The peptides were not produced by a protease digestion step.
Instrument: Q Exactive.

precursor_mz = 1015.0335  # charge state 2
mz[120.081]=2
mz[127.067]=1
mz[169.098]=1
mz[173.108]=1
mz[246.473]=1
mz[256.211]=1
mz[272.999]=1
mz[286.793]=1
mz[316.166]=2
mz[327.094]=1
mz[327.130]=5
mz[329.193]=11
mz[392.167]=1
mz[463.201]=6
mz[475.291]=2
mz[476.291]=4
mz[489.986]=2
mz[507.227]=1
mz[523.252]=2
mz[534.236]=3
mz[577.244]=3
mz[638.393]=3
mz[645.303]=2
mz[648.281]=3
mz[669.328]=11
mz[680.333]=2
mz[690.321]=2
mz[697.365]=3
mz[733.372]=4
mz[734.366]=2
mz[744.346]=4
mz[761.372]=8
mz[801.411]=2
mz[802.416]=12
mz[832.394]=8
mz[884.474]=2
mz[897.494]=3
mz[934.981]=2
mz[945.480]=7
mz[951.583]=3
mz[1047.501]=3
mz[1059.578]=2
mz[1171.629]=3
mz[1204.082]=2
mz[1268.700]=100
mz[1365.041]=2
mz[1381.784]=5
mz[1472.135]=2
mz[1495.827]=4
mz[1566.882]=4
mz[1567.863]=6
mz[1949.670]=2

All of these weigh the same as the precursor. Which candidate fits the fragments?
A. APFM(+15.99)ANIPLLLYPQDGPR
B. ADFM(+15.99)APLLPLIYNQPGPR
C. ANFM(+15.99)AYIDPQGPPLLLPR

A fits best.

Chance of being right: 0.99
Fragment ions:
  329.193 y3
  669.328 y6
  832.394 y7
  945.480 y8
  1268.700 y11
  1381.784 y12
  1495.827 y13
  169.098 b2
  316.166 b3
  463.201 b4
  534.236 b5
  648.281 b6
  761.372 b7
  697.365 b7-CH4SO
  744.346 b7-NH3
  733.372 a7
  392.167 internal PFM(+15.99)
  577.244 internal PFM(+15.99)AN
  120.081 imm(F)